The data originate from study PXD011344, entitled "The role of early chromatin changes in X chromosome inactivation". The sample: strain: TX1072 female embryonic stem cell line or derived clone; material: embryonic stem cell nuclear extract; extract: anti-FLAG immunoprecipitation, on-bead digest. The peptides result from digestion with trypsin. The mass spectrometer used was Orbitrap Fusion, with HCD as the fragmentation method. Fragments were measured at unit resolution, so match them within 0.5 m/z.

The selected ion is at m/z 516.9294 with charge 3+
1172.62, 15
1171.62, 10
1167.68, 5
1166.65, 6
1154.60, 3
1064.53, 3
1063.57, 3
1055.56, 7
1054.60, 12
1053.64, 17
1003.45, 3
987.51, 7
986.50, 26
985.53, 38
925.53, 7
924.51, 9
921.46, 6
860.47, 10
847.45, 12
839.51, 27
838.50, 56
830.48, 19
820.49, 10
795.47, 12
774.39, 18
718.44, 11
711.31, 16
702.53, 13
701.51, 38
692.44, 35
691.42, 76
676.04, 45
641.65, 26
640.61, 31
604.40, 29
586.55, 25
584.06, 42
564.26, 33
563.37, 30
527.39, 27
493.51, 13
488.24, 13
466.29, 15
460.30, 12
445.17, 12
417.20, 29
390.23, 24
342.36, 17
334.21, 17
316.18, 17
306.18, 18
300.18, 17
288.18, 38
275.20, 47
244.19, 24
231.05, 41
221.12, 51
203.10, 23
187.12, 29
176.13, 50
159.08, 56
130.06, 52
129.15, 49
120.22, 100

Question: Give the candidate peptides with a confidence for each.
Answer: FTEWFFSTIDKK (prob. 0.99)

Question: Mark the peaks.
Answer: y2 at 275.20; y3 at 390.23; y5 at 604.40; y6 at 691.42; y7 at 838.50; y8 at 985.53; y8++ at 493.51; y9 at 1171.62; y9++ at 586.55; y11++ at 701.51; b4 at 564.26; b5 at 711.31; y1-H2O at 129.15; y1-NH3 at 130.06; y7-H2O at 820.49; y9-NH3 at 1154.60; a2 at 221.12; immonium F at 120.22; immonium W at 159.08; y6 13C at 692.44; y7 13C at 839.51; y8 13C at 986.50

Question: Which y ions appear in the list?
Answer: y2, y3, y5, y6, y7, y8, y9 and y11.

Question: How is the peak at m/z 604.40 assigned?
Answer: It is y5 at m/z 604.40: the last 5 residues (TIDKK), charge 1+.

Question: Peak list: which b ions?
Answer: b4 and b5.

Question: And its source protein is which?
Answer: Signal-induced proliferation-associated 1-like protein 2 (Sipa1l2, Q80TE4), residues 1710 to 1721.